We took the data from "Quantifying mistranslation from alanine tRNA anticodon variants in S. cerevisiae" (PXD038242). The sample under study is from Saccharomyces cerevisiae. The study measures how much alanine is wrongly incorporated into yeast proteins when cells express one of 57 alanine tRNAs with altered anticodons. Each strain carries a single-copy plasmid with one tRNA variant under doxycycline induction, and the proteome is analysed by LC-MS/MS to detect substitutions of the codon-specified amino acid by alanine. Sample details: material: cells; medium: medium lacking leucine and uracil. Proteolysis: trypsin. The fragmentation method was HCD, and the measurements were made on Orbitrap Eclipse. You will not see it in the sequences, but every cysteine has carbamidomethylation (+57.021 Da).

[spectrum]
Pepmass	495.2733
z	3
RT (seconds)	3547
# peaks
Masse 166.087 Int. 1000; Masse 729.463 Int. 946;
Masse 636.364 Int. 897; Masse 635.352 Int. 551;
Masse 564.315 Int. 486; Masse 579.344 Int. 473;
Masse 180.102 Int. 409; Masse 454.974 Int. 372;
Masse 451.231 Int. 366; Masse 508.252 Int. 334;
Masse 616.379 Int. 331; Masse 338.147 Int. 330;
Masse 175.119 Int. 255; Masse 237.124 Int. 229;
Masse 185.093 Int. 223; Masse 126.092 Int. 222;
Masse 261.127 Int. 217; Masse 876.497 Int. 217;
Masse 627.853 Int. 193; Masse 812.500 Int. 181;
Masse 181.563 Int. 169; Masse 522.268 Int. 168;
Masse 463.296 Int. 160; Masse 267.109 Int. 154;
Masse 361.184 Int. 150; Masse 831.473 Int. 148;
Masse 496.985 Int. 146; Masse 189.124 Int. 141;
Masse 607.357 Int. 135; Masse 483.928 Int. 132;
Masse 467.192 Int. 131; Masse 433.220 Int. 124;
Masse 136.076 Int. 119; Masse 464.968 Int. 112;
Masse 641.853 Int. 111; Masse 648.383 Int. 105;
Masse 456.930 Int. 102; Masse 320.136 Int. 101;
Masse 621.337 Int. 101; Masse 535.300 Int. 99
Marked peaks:
y1: 175.119
a2: 185.093
y3: 361.184
y12(3+): 456.930
y4: 508.252
y10(2+): 579.344
y5: 621.337
y11-NH3(2+): 627.853
y11(2+): 636.364
y7: 831.473
Ranked matches:
* DPNGIRPLLFGER [confident]
PTMs: none | Error: +2.5 ppm | Intensity explained: 27% | Backbone bonds with an ion: 8 of 12 | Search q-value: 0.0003 | Protein match: Amidophosphoribosyltransferase (ADE4, P04046) | Protein positions: 187-199 | Order not shown by the fragments: G4-R6, P7-L8, G11-E12